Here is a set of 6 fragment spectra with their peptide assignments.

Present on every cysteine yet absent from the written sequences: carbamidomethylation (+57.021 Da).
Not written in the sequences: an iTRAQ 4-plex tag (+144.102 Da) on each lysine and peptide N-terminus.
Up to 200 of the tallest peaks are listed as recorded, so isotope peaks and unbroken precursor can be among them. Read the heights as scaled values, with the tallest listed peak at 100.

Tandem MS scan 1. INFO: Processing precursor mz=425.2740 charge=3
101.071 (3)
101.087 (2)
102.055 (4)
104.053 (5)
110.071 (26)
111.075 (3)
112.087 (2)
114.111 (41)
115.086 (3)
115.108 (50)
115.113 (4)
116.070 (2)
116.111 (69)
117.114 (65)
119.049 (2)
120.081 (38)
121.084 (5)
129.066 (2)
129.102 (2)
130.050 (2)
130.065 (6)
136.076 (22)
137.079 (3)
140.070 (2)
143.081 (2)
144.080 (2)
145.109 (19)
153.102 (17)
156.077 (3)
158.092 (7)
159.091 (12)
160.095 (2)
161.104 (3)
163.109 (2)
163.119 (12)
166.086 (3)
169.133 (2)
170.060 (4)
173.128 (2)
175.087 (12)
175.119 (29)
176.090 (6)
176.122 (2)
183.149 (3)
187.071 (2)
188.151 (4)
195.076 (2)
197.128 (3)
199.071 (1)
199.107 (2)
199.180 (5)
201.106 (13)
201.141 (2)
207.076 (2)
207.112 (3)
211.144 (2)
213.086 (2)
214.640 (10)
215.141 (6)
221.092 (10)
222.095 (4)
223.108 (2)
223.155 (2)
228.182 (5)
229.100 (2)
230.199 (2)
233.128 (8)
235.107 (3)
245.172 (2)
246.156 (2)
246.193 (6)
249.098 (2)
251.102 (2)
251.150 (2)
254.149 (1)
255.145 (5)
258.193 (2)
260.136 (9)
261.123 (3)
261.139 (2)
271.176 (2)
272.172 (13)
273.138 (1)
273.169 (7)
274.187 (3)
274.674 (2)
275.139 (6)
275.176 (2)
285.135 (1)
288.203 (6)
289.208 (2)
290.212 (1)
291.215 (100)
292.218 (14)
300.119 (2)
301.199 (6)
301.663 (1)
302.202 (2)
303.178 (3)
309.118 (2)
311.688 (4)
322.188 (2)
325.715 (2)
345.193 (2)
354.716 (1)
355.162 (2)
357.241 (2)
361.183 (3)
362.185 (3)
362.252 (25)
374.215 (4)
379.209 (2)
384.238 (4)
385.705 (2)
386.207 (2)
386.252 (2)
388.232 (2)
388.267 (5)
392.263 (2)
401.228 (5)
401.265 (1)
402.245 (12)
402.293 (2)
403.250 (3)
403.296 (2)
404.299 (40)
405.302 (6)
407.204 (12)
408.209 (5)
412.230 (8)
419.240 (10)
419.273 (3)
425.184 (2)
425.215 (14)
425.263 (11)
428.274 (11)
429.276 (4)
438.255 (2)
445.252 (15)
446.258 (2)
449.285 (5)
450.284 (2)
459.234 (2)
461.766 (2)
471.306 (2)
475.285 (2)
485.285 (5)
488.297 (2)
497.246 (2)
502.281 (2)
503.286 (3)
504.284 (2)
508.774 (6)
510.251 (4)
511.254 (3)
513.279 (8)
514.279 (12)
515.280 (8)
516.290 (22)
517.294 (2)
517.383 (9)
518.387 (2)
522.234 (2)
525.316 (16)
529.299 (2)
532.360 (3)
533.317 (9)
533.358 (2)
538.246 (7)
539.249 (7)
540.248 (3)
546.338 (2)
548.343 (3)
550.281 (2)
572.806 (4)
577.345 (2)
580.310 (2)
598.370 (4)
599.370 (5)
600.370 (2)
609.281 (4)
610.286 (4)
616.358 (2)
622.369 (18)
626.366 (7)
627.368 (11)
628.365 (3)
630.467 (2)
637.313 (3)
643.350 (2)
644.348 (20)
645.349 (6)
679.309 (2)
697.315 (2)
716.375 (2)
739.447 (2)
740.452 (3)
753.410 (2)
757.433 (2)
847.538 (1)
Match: QTAAQLILK [secure]
Explained peaks: 291.215 y1+, 404.299 y2+, 517.383 y3+, 630.467 y4+, 273.169 b1+, 374.215 b2+, 445.252 b3+, 516.290 b4+, 644.348 b5+, 757.433 b6+, 274.187 y1-NH3+, 245.172 a1+, 488.297 a4+, 616.358 a5+, 419.273 p-H2O+++, 101.071 imm(Q), 145.109 tag ion, 114.111 tag reporter, 115.108 tag reporter, 115.113 tag reporter, 116.111 tag reporter, 117.114 tag reporter, 292.218 y1+ 13C, 405.302 y2+ 13C, 446.258 b3+ 13C, 517.294 b4+ 13C, 518.387 y3+ 13C, 645.349 b5+ 13C

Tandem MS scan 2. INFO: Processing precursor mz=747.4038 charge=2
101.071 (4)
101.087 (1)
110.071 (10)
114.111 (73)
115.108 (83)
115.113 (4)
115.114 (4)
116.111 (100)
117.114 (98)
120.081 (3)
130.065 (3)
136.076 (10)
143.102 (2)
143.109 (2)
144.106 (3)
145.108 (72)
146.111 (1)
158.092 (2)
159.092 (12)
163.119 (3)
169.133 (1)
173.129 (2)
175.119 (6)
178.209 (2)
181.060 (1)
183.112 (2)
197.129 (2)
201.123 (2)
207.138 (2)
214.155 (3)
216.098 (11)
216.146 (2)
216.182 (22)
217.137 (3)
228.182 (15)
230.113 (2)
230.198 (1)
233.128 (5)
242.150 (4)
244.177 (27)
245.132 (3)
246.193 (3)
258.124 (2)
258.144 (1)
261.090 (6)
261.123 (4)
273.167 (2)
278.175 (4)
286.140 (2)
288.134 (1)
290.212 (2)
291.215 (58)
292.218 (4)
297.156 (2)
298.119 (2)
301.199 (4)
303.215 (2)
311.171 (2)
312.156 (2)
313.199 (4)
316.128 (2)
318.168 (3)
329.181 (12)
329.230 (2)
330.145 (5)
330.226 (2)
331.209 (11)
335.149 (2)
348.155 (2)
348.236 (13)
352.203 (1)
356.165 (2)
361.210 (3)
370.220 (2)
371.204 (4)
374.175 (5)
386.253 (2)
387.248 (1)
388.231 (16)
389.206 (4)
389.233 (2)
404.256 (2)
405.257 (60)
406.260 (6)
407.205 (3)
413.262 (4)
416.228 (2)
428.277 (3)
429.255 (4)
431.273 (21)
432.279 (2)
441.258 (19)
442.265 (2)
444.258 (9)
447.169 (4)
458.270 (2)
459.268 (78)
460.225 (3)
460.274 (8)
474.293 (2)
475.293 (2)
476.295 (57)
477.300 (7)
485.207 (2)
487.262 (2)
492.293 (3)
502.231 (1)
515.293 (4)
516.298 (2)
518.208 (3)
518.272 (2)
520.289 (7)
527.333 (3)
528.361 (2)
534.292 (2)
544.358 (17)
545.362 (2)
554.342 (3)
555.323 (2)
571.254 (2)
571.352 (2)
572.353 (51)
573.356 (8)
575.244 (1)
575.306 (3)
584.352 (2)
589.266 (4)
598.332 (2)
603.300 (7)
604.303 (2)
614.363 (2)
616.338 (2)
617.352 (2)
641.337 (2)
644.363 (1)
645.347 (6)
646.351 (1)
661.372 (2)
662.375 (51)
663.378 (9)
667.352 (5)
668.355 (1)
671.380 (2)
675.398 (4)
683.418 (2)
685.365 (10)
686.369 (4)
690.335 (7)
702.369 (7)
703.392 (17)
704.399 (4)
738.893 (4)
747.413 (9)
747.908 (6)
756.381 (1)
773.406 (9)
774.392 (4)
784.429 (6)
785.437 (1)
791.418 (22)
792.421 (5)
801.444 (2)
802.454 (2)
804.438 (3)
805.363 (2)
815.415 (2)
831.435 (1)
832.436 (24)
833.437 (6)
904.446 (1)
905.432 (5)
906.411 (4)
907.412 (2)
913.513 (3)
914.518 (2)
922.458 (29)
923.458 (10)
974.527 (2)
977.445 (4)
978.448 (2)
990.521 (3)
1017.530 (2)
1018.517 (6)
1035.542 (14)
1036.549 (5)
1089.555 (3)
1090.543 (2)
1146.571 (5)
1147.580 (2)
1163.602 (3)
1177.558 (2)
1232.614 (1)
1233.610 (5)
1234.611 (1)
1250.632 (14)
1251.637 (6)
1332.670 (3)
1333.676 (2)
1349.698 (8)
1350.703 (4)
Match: VSQLMEWANK [secure]
Explained peaks: 291.215 y1+, 405.257 y2+, 476.295 y3+, 662.375 y4+, 791.418 y5+, 922.458 y6+, 1035.542 y7+, 518.272 y7++, 1163.602 y8+, 1250.632 y9+, 244.177 b1+, 331.209 b2+, 459.268 b3+, 572.353 b4+, 703.392 b5+, 832.436 b6+, 1018.517 b7+, 1089.555 b8+, 387.248 y2-H2O+, 388.231 y2-NH3+, 644.363 y4-H2O+, 645.347 y4-NH3+, 773.406 y5-H2O+, 774.392 y5-NH3+, 904.446 y6-H2O+, 905.432 y6-NH3+, 1017.530 y7-H2O+, 1146.571 y8-NH3+, 1232.614 y9-H2O+, 1233.610 y9-NH3+, 313.199 b2-H2O+, 441.258 b3-H2O+, 554.342 b4-H2O+, 555.323 b4-NH3+, 815.415 b6-NH3+, 216.182 a1+, 303.215 a2+, 431.273 a3+, 544.358 a4+, 675.398 a5+, 804.438 a6+, 990.521 a7+, 738.893 p-NH3++, 214.155 internal-QL-CO, 216.098 internal-SQ, 217.137 internal-LM-CO, 242.150 internal-QL, 245.132 internal-LM, 258.124 internal-WA, 261.090 internal-ME, 288.134 internal-EW-CO, 298.119 internal-EW-H2O, 311.171 internal-SQL-H2O, 316.128 internal-EW, 329.181 internal-SQL, 356.165 internal-LME-H2O, 374.175 internal-LME, 447.169 internal-MEW, 460.225 internal-SQLM, 502.231 internal-QLME, 518.208 internal-MEWA, 101.071 imm(Q), 159.092 imm(W), 145.108 tag ion, 114.111 tag reporter, 115.108 tag reporter, 115.113 tag reporter, 115.114 tag reporter, 116.111 tag reporter, 117.114 tag reporter, 146.111 tag ion 13C, 292.218 y1+ 13C, 389.233 y2-NH3+ 13C, 406.260 y2+ 13C, 432.279 a3+ 13C, 442.265 b3-H2O+ 13C, 460.274 b3+ 13C, 477.300 y3+ 13C, 545.362 a4+ 13C, 573.356 b4+ 13C, 646.351 y4-NH3+ 13C, 663.378 y4+ 13C, 704.399 b5+ 13C, 792.421 y5+ 13C, 833.437 b6+ 13C, 923.458 y6+ 13C, 1036.549 y7+ 13C, 1147.580 y8-NH3+ 13C, 1234.611 y9-NH3+ 13C, 1251.637 y9+ 13C

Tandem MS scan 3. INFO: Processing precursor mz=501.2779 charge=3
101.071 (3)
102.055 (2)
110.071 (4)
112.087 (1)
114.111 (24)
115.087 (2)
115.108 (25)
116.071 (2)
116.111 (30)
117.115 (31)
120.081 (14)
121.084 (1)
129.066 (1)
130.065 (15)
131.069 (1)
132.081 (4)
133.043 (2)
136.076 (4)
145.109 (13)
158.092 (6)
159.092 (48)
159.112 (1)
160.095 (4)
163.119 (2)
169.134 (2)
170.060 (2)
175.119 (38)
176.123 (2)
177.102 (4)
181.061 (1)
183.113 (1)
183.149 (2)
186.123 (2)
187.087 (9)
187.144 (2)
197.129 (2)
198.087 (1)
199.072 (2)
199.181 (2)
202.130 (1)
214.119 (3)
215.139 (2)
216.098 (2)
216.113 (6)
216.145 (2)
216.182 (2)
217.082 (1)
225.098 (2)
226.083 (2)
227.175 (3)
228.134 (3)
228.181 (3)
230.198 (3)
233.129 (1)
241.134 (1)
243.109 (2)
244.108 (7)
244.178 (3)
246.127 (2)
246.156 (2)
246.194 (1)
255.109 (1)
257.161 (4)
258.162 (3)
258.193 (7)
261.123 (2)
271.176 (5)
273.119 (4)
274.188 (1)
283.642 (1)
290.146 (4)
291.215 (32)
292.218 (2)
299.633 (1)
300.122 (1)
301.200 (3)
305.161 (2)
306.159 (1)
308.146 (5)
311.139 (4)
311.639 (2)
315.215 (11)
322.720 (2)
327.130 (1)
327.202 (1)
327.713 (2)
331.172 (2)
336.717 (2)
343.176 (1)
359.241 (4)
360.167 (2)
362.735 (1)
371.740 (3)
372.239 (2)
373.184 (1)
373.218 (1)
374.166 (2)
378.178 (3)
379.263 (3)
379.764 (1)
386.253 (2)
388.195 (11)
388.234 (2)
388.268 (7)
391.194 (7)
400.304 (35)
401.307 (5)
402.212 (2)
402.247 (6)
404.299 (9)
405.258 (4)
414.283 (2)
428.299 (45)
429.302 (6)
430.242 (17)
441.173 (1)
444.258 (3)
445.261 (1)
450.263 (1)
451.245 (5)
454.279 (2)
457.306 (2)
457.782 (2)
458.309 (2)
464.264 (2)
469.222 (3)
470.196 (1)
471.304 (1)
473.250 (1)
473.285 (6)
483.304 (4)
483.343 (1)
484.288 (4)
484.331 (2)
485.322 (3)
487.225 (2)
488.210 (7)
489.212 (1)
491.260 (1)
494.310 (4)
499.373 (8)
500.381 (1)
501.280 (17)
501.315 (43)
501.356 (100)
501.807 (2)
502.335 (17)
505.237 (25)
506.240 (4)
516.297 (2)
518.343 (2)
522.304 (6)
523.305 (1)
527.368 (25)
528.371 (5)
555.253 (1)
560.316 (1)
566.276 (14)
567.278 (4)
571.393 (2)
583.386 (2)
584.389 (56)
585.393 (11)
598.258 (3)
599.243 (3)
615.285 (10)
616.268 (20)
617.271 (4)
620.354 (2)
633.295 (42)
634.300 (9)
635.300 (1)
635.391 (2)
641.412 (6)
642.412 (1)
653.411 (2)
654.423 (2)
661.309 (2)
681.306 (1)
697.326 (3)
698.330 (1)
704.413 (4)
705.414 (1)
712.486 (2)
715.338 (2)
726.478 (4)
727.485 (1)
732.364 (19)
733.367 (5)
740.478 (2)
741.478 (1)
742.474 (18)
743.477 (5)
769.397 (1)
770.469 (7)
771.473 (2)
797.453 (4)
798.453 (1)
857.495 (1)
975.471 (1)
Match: LGLVGWVQNTDR [secure]
Explained peaks: 175.119 y1+, 290.146 y2+, 391.194 y3+, 505.237 y4+, 633.295 y5+, 732.364 y6+, 975.471 y8+, 258.193 b1+, 315.215 b2+, 428.299 b3+, 527.368 b4+, 584.389 b5+, 770.469 b6+, 158.092 y1-NH3+, 273.119 y2-NH3+, 373.184 y3-H2O+, 374.166 y3-NH3+, 487.225 y4-H2O+, 488.210 y4-NH3+, 615.285 y5-H2O+, 616.268 y5-NH3+, 308.146 y5-H2O++, 715.338 y6-NH3+, 230.198 a1+, 400.304 a3+, 499.373 a4+, 742.474 a6+, 501.280 p+++, 198.087 internal-NT-H2O, 199.072 internal-TD-H2O, 216.098 internal-NT, 216.113 internal-GW-CO, 217.082 internal-TD, 228.134 internal-VQ, 243.109 internal-QN, 244.108 internal-GW, 327.202 internal-GLVG, 343.176 internal-VGW, 101.071 imm(Q), 112.087 imm(R-NH3), 159.092 imm(W), 145.109 tag ion, 114.111 tag reporter, 115.108 tag reporter, 116.111 tag reporter, 117.115 tag reporter, 160.095 imm(W) 13C, 176.123 y1+ 13C, 401.307 a3+ 13C, 429.302 b3+ 13C, 489.212 y4-NH3+ 13C, 500.381 a4+ 13C, 506.240 y4+ 13C, 528.371 b4+ 13C, 585.393 b5+ 13C, 617.271 y5-NH3+ 13C, 634.300 y5+ 13C, 635.300 y5+ 13C2, 733.367 y6+ 13C, 743.477 a6+ 13C, 771.473 b6+ 13C

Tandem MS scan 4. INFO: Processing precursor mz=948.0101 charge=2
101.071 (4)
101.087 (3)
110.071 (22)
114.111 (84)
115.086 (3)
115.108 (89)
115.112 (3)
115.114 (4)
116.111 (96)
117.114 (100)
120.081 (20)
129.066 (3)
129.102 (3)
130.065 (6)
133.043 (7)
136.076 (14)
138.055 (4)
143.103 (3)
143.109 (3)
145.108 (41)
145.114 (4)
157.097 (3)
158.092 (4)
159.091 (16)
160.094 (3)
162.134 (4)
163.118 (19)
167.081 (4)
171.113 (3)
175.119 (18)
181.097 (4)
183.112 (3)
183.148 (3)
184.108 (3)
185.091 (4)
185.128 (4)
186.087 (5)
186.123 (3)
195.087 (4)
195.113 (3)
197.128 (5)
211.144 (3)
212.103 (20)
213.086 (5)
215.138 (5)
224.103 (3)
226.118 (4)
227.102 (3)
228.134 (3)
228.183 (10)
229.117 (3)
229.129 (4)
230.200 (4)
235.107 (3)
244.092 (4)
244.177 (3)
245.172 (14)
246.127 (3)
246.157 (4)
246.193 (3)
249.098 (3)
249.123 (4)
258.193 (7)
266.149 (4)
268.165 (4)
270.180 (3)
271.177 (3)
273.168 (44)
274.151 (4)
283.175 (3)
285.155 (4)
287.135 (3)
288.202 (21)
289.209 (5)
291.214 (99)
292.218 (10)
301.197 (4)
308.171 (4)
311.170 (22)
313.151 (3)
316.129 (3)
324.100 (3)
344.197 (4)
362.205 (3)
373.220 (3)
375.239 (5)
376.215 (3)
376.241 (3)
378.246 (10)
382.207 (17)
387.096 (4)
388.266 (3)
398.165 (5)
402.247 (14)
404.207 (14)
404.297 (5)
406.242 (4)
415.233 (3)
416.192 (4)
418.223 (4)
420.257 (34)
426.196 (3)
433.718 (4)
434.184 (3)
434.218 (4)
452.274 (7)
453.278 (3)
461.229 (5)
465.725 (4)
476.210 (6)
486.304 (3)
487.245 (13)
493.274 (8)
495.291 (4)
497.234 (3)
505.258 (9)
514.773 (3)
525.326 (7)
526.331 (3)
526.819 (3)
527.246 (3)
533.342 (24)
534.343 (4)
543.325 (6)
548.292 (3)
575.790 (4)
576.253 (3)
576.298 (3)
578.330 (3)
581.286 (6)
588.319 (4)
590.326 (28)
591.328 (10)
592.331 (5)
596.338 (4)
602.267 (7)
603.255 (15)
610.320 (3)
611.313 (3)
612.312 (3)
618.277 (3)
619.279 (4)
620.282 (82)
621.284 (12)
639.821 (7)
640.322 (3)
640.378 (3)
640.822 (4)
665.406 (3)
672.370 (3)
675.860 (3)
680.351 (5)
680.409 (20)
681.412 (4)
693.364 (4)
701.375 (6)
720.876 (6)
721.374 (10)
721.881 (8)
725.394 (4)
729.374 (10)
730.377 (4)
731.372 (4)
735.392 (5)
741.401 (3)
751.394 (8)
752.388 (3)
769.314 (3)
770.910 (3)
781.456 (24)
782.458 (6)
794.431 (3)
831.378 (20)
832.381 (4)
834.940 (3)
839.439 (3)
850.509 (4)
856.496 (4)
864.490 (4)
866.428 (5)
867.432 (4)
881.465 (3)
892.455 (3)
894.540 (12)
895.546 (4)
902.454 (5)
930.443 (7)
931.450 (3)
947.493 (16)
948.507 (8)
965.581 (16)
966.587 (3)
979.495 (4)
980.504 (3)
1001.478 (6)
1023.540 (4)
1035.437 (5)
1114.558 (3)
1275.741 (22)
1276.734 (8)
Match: QMTDPNVALTFLEK [secure]
Explained peaks: 291.214 y1+, 420.257 y2+, 533.342 y3+, 680.409 y4+, 781.456 y5+, 894.540 y6+, 965.581 y7+, 1275.741 y10+, 273.168 b1+, 404.207 b2+, 505.258 b3+, 620.282 b4+, 831.378 b6+, 930.443 b7+, 1001.478 b8+, 1114.558 b9+, 402.247 y2-H2O+, 487.245 b3-H2O+, 602.267 b4-H2O+, 603.255 b4-NH3+, 245.172 a1+, 376.215 a2+, 902.454 a7+, 171.113 internal-VA, 184.108 internal-PN-CO, 185.091 internal-DP-CO, 185.128 internal-AL, 197.128 internal-LT-H2O, 212.103 internal-PN, 213.086 internal-DP, 215.138 internal-LT, 249.123 internal-TF, 285.155 internal-NVA, 311.170 internal-PNV, 344.197 internal-LTF-H2O, 362.205 internal-LTF, 382.207 internal-PNVA, 426.196 internal-DPNV, 495.291 internal-PNVAL, 596.338 internal-PNVALT, 101.071 imm(Q), 120.081 imm(F), 145.108 tag ion, 114.111 tag reporter, 115.108 tag reporter, 115.112 tag reporter, 115.114 tag reporter, 116.111 tag reporter, 117.114 tag reporter, 292.218 y1+ 13C, 534.343 y3+ 13C, 621.284 b4+ 13C, 681.412 y4+ 13C, 782.458 y5+ 13C, 832.381 b6+ 13C, 895.546 y6+ 13C, 931.450 b7+ 13C, 966.587 y7+ 13C, 1276.734 y10+ 13C

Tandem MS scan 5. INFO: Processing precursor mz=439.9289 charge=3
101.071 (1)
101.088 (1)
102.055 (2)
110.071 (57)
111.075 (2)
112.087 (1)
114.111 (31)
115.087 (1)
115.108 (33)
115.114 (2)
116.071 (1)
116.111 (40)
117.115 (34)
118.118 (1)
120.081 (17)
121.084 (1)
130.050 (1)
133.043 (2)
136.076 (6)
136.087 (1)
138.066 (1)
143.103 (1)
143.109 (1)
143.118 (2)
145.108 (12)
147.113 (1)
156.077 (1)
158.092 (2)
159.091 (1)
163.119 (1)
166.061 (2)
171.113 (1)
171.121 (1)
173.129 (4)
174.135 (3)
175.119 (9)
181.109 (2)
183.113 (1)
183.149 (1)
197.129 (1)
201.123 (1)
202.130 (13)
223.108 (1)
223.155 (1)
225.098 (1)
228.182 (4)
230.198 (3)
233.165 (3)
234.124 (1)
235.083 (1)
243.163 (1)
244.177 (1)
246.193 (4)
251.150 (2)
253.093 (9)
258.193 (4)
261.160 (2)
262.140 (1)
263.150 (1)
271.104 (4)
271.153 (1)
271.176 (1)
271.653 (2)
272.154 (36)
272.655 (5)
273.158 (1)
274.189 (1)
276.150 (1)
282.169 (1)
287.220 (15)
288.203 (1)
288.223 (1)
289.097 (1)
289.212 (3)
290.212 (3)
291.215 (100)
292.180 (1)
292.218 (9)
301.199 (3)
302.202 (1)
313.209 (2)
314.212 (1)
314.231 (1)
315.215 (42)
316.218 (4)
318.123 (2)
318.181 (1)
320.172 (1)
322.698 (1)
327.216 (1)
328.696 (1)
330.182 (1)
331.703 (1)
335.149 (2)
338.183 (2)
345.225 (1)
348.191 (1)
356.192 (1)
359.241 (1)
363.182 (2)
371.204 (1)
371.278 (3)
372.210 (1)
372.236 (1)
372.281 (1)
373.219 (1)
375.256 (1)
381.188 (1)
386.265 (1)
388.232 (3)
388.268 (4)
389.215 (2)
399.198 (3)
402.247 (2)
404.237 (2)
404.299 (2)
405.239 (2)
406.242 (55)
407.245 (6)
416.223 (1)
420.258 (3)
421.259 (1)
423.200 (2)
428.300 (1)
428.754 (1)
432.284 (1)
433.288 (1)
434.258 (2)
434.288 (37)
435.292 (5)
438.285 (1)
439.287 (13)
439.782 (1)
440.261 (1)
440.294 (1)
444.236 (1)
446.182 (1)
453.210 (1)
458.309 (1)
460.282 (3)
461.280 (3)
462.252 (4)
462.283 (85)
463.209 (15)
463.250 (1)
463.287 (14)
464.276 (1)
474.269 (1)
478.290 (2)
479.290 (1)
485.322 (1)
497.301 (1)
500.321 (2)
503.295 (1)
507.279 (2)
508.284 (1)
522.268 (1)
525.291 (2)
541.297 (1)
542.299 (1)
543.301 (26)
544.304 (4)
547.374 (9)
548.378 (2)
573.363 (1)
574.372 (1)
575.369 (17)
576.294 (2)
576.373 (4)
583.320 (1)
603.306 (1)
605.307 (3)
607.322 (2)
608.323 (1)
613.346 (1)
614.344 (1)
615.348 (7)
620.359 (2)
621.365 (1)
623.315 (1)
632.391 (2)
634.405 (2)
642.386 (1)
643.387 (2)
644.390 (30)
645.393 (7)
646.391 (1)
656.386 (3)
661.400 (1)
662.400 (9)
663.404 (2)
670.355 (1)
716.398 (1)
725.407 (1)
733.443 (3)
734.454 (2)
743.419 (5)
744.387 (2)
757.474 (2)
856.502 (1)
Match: GLFISIHDK [secure]
Explained peaks: 291.215 y1+, 406.242 y2+, 543.301 y3+, 272.154 y3++, 656.386 y4+, 328.696 y4++, 743.419 y5+, 372.210 y5++, 856.502 y6+, 428.754 y6++, 202.130 b1+, 315.215 b2+, 462.283 b3+, 575.369 b4+, 662.400 b5+, 274.189 y1-NH3+, 388.232 y2-H2O+, 389.215 y2-NH3+, 525.291 y3-H2O+, 263.150 y3-H2O++, 725.407 y5-H2O+, 644.390 b5-H2O+, 757.474 b6-H2O+, 174.135 a1+, 287.220 a2+, 434.288 a3+, 547.374 a4+, 634.405 a5+, 434.258 p-NH3+++, 173.129 internal-IS-CO, 183.113 internal-IS-H2O, 201.123 internal-IS, 223.155 internal-IH-CO, 225.098 internal-HD-CO, 233.165 internal-LF-CO, 251.150 internal-IH, 253.093 internal-HD, 261.160 internal-LF, 320.172 internal-SIH-H2O, 330.182 internal-FIS-H2O, 338.183 internal-SIH, 348.191 internal-FIS, 453.210 internal-SIHD, 110.071 imm(H), 120.081 imm(F), 145.108 tag ion, 114.111 tag reporter, 115.108 tag reporter, 115.114 tag reporter, 116.111 tag reporter, 117.115 tag reporter, 111.075 imm(H) 13C, 118.118 tag reporter 13C, 121.084 imm(F) 13C, 272.655 y3++ 13C, 273.158 y3++ 13C2, 288.223 a2+ 13C, 292.218 y1+ 13C, 316.218 b2+ 13C, 407.245 y2+ 13C, 435.292 a3+ 13C, 463.287 b3+ 13C, 544.304 y3+ 13C, 548.378 a4+ 13C, 576.373 b4+ 13C, 645.393 b5-H2O+ 13C, 646.391 b5-H2O+ 13C2, 663.404 b5+ 13C

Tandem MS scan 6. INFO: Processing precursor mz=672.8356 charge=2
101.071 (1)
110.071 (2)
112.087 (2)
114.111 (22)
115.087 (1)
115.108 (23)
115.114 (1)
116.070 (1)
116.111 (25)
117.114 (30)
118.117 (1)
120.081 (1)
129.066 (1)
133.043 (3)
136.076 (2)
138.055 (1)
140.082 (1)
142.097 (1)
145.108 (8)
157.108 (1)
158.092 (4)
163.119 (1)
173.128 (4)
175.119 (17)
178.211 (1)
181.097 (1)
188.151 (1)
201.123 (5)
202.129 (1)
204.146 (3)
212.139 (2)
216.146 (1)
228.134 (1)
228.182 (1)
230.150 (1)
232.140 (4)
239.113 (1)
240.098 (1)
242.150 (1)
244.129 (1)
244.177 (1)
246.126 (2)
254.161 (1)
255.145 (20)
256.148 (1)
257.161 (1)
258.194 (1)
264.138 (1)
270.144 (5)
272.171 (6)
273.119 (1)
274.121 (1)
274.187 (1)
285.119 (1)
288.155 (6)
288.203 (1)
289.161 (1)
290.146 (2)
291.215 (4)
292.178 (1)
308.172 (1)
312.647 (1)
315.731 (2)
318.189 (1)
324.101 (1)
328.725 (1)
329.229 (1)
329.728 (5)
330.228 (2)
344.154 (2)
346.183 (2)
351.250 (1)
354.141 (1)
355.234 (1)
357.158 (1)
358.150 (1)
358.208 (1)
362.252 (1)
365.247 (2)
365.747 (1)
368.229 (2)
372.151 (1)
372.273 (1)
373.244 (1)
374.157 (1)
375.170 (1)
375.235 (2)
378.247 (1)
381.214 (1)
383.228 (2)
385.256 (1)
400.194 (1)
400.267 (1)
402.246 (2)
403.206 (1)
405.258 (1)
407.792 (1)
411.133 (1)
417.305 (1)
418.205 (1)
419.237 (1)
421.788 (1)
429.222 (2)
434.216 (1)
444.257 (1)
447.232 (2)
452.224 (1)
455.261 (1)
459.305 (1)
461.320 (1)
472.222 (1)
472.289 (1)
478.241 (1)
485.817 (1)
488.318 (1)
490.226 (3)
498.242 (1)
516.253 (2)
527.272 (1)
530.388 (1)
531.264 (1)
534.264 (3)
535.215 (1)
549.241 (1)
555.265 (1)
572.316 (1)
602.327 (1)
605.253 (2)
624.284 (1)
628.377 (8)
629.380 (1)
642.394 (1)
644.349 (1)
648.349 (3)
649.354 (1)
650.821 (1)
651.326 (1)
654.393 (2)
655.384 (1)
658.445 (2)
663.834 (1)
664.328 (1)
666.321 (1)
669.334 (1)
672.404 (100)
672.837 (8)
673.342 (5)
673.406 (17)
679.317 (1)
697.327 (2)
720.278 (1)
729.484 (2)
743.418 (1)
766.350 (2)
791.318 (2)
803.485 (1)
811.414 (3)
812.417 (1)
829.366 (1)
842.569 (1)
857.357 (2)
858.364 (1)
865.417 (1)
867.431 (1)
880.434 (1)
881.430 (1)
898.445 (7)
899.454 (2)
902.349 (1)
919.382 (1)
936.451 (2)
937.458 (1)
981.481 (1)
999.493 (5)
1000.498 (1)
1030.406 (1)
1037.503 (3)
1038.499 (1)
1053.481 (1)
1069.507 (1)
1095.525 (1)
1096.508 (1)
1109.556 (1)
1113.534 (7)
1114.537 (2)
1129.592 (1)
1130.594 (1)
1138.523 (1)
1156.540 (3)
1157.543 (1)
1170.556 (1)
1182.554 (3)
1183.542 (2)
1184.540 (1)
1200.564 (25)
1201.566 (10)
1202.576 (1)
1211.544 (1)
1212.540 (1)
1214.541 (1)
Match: SNTSYCLTVR [secure]
Explained peaks: 175.119 y1+, 274.187 y2+, 375.235 y3+, 488.318 y4+, 648.349 y5+, 811.414 y6+, 898.445 y7+, 999.493 y8+, 1113.534 y9+, 232.140 b1+, 346.183 b2+, 447.232 b3+, 534.264 b4+, 697.327 b5+, 857.357 b6+, 1170.556 b9+, 157.108 y1-H2O+, 158.092 y1-NH3+, 257.161 y2-NH3+, 358.208 y3-NH3+, 880.434 y7-H2O+, 981.481 y8-H2O+, 1095.525 y9-H2O+, 1096.508 y9-NH3+, 429.222 b3-H2O+, 516.253 b4-H2O+, 679.317 b5-H2O+, 1053.481 b8-H2O+, 204.146 a1+, 318.189 a2+, 419.237 a3+, 669.334 a5+, 829.366 a6+, 663.834 p-H2O++, 672.837 p++, 357.158 internal-CLT-H2O, 375.170 internal-CLT, 411.133 internal-SYC, 112.087 imm(R-NH3), 133.043 imm(C(cam)), 136.076 imm(Y), 145.108 tag ion, 114.111 tag reporter, 115.108 tag reporter, 115.114 tag reporter, 116.111 tag reporter, 117.114 tag reporter, 118.117 tag reporter 13C, 649.354 y5+ 13C, 673.342 p++ 13C, 812.417 y6+ 13C, 858.364 b6+ 13C, 881.430 y7-H2O+ 13C, 899.454 y7+ 13C, 1000.498 y8+ 13C, 1114.537 y9+ 13C

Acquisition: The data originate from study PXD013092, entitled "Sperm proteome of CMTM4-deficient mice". This one is from Mus musculus. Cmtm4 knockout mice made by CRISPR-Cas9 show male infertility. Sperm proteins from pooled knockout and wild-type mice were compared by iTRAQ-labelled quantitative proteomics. Sample conditions: material: sperm; itraq mix: Cmtm4 knockout and wild type. Digestion of the proteins employed trypsin. Spectra were acquired on Q Exactive.